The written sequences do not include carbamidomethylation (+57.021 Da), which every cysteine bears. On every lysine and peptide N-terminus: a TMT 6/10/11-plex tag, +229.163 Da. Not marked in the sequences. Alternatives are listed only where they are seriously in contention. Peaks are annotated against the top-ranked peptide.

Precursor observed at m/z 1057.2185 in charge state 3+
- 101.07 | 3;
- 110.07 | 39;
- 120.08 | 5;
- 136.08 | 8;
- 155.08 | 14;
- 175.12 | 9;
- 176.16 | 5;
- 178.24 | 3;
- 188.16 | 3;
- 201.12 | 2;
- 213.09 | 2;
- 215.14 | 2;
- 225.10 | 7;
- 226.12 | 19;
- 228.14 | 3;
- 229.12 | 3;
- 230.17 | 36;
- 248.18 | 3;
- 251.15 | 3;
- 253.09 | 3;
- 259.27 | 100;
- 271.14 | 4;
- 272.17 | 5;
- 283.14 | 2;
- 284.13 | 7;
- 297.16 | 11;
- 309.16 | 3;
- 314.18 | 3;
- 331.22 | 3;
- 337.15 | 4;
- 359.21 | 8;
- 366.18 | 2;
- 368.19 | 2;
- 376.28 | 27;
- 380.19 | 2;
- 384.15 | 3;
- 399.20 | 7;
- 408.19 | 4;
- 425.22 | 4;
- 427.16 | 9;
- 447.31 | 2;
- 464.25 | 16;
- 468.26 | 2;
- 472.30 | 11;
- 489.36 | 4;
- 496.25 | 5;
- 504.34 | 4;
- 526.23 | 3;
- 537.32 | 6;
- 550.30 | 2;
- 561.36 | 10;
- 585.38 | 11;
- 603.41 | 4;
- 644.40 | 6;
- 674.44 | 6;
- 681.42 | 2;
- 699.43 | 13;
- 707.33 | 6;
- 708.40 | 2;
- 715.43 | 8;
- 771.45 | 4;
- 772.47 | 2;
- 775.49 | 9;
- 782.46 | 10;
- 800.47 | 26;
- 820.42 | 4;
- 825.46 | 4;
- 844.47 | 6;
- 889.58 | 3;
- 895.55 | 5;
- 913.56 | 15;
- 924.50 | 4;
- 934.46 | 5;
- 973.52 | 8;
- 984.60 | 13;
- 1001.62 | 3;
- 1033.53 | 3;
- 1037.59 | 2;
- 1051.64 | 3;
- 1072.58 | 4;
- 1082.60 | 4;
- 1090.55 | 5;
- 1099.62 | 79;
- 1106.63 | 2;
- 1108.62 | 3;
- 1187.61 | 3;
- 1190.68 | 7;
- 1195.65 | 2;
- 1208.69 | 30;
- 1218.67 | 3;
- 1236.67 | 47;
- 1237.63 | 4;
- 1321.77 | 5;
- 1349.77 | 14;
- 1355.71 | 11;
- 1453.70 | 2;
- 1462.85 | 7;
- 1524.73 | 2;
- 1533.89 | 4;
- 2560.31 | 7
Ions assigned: {"101.07": "imm(Q)", "110.07": "imm(H)", "201.12": "VE-CO internal", "215.14": "TL internal", "225.10": "DH-CO internal", "228.14": "LN internal", "229.12": "VE internal", "230.17": "whole tag", "251.15": "HL internal", "253.09": "DH internal", "284.13": "PAD internal", "331.22": "a1", "359.21": "b1", "366.18": "DHL internal", "376.28": "y1", "472.30": "b2", "504.34": "y2", "561.36": "y3", "585.38": "b3", "644.40": "y4-CH4SO", "681.42": "b4-H2O", "699.43": "b4", "708.40": "y4", "715.43": "y5-CH4SO", "782.46": "b5-H2O", "800.47": "b5", "844.47": "y6-CH4SO", "895.55": "b6-H2O", "913.56": "b6", "973.52": "y7-CH4SO", "984.60": "b7", "1072.58": "y8-CH4SO", "1082.60": "b8-NH3", "1099.62": "b8", "1187.61": "y9-CH4SO", "1208.69": "a9", "1218.67": "b9-H2O", "1236.67": "b9", "1321.77": "a10", "1349.77": "b10", "1355.71": "y11-CH4SO", "1462.85": "b11", "1533.89": "b12"}
Best hit: ELLNTLADHLLAN(deam)TPADVEEAM(ox)GQK via the M+1 peak
Estimated confidence: 90%
Close rivals: nothing close
Elemental formula: C131[13C]8H228N32[15N]2O47S
Monoisotopic mass: 3167.6426 Da
Intensity explained: 58%
Backbone bonds with an ion: 16 of 24
Species: Bacillus subtilis
Neutral mass: 3168.634 Da (M+1 peak)
Order not shown by the fragments: N13-A21

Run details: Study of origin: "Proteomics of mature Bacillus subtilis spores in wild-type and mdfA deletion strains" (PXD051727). The biological source of the sample is Bacillus subtilis PY79. Sample conditions: strain: PY79; material: mature spores; extract: high pH reversed-phase peptide fraction; fraction: 3. Digestion was done with trypsin. These spectra were measured on Orbitrap Fusion.